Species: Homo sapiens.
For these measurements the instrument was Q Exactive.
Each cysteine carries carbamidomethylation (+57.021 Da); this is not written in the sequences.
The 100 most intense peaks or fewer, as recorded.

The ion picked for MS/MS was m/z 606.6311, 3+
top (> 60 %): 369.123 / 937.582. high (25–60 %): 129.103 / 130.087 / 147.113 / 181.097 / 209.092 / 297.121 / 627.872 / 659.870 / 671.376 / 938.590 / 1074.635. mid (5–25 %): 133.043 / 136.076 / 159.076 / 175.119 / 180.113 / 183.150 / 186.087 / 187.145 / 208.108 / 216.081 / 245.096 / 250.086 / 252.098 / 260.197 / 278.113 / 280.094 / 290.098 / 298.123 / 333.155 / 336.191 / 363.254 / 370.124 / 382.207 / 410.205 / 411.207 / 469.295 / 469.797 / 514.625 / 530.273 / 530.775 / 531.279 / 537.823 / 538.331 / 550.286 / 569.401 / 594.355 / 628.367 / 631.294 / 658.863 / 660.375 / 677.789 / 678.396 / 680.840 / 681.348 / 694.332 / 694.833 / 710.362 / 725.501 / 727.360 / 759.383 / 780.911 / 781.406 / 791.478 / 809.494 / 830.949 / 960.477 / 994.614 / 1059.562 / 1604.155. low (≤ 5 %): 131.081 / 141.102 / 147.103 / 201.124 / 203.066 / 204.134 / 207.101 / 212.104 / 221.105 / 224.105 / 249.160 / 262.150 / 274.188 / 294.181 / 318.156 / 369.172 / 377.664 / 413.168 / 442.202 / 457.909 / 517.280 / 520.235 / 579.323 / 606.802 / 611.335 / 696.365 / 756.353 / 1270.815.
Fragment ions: 369.123: b3 | 937.582: y8 | 129.103: y1-H2O | 627.872: y11-CH4SO^2+ | 147.113: y1 | 181.097: a2 | 209.092: b2 | 130.087: y1-NH3 | 938.590: y8 isotope | 659.870: y11^2+ | 1074.635: y9 | 260.197: y2 | 133.043: Imm-C(cam) | 660.375: y11^2+ isotope | 469.295: y8^2+ | 537.823: y9^2+ | 678.396: int. PDRPLV | 628.367: y11-CH4SO^2+ isotope | 569.401: y5 | 469.797: y8^2+ isotope | 725.501: y6 | 370.124: b3 isotope | 245.096: int. PM[+15.9949] | 363.254: y6^2+ | 538.331: y9^2+ isotope | 611.335: y10^2+ | 579.323: int. PDRPL
Putative IDs:
  [-17.0265]-QPCMPM[+15.9949]HPDRPLVIK, probability 99%
Error: -3.9 ppm; Matched intensity: 57%; Bond coverage: 10 of 14; Source protein: Signal transducer and activator of transcription 3 (STAT3, P40763); Protein's organism: Homo sapiens; Precursor neutral mass: 1816.871 Da